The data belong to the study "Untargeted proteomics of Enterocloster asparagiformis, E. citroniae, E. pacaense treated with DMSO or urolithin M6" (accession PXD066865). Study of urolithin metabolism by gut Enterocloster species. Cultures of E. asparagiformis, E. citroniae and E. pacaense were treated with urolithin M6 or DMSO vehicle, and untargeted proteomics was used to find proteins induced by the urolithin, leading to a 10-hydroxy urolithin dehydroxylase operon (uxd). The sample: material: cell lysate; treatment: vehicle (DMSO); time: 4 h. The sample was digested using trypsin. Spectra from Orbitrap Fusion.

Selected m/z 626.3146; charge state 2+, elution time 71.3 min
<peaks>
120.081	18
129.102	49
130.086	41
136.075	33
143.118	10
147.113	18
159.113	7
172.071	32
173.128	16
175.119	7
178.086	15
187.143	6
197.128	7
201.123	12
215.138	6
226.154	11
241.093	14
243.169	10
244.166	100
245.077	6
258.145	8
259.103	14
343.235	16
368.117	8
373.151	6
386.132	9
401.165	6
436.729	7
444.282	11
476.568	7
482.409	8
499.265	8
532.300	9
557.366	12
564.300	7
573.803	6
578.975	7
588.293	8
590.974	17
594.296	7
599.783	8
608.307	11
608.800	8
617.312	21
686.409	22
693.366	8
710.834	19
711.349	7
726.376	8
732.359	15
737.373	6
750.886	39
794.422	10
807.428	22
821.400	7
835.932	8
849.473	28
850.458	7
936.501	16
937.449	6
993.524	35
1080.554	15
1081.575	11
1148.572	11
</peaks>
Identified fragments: 147.113 is y_1, 244.166 is y_2, 343.235 is y_3, 444.282 is y_4, 557.366 is y_5, 686.409 is y_6, 849.473 is y_7, 936.501 is y_8, 993.524 is y_9, 1080.554 is y_10, 172.071 is b_2, 259.103 is b_3, 129.102 is y_1-H2O, 130.086 is y_1-NH3, 226.154 is y_2-H2O, 241.093 is b_3-H2O, 386.132 is b_5-NH3, 617.312 is precursor-H2O²⁺, 173.128 is internal-TV-CO, 187.143 is internal-LT-CO, 197.128 is internal-VP, 201.123 is internal-TV, 215.138 is internal-LT, 136.075 is Imm-Y
Sequence: NGSGSYELTVPK 0.99
Modifications: none | Mass error: +0.3 ppm | Explained intensity: 58% | Backbone bonds with an ion: 10 of 11 | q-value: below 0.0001 | Source protein: Thioether cross-link-forming SCIFF peptide maturase (scfB, A0ABV1DAG1) | Protein positions: 238-249 | Organism: Enterocloster hominis | Stretches of unproven order: N1-G2